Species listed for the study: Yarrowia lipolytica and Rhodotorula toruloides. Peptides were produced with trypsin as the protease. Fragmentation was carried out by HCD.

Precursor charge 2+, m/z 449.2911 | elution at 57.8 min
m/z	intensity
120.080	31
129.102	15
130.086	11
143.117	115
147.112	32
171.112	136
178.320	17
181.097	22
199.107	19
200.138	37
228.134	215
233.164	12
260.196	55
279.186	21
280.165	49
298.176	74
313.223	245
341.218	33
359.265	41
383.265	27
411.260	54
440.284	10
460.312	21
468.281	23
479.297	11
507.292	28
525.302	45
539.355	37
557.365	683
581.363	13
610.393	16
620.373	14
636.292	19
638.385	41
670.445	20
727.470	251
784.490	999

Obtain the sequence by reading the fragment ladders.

The precursor ion at m/z 449.2911 carries charge 2+, so its neutral mass is 896.568 Da.

The y series is read from the C-terminus and starts from water plus a proton (19.018):
y1 147.112: +128.094 = K
y2 260.196: +113.084 = L/I
y3 359.265: +99.069 = V
y4 460.312: +101.047 = T
y5 557.365: +97.053 = P
y6 670.445: +113.080 = L/I
y7 727.470: +57.025 = G
y8 784.490: +57.020 = G
From: last y ion; to: whole peptide (MH+); difference: 113.08 = L/I

The b-ion series, read from the N-terminus, with a start of 1.007 (one proton):
b2 171.112: +170.105 = a gap consistent with A + V, or G + L/I
b3 228.134: +57.022 = G
b4 341.218: +113.084 = L/I
b? 638.385: +297.167 = a gap, not read here
The gap from the last b ion to the whole peptide (MH+, less water) is 241.18, which corresponds to a gap consistent with K + L/I

The matched peptide is IGGIPTVLK, calculated mass 896.570 Da. The steps do not tell L from I, so the letters chosen there are not shown by the ladders.

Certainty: 99%
Fragment annotation:
  129.102 y(1)-H2O+
  130.086 y(1)-NH3+
  143.117 a(2)+
  147.112 y(1)+
  171.112 b(2)+
  181.097 internal PT-H2O
  199.107 internal PT
  200.138 a(3)+
  228.134 b(3)+
  260.196 y(2)+
  279.186 y(5)++
  280.165 internal PTV-H2O
  298.176 internal PTV
  313.223 a(4)+
  341.218 b(4)+
  359.265 y(3)+
  411.260 internal IPTV
  440.284 precursor-H2O++
  460.312 y(4)+
  539.355 y(5)-H2O+
  557.365 y(5)+
  610.393 a(7)+
  620.373 b(7)-H2O+
  638.385 b(7)+
  670.445 y(6)+
  727.470 y(7)+
  784.490 y(8)+